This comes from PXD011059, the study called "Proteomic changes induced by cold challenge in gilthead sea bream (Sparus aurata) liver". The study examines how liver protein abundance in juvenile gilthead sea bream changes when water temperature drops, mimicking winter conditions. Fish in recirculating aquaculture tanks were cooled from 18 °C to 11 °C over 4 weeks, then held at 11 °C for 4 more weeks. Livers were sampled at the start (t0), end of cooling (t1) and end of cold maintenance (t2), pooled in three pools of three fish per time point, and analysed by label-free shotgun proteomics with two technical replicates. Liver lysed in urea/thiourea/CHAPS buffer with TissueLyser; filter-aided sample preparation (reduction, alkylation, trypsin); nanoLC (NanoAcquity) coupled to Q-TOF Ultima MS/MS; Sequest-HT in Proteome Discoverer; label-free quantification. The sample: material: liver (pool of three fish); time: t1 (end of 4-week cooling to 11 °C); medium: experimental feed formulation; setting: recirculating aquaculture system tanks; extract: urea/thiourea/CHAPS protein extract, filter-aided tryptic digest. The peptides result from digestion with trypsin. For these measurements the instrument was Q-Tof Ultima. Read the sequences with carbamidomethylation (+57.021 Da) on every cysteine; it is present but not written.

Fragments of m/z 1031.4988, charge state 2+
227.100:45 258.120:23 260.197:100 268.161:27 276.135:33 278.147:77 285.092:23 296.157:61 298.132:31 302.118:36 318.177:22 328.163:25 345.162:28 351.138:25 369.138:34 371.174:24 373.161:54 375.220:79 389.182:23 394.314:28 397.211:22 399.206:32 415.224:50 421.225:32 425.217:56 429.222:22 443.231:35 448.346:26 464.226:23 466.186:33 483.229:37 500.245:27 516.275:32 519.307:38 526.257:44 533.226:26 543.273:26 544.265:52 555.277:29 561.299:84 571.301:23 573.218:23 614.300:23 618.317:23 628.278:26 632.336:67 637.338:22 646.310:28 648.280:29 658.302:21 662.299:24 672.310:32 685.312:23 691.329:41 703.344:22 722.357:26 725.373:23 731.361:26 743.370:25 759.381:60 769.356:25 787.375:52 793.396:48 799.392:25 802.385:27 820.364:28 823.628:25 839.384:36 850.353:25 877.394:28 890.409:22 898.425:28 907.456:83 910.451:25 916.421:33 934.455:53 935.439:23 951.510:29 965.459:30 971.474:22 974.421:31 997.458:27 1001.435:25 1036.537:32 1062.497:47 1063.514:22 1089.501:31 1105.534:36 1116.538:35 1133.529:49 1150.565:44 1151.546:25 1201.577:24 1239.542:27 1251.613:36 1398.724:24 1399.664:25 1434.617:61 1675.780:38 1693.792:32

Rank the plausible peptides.
[-17.0265]-QGAEPPTFTGWFQAWDLK
Posterior probability: 99%
Runners-up: none close

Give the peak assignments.
y2 (260.197), b4 (369.138), y3 (375.220), b5 (466.186), y4-NH3 (544.265), y4 (561.299), y5 (632.336), y11-NH3^2 (691.329), y6-NH3 (743.370), y7 (907.456), y9-NH3 (1133.529), y9 (1150.565), y10 (1251.613), y14 (1693.792)

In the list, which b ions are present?
b4 and b5.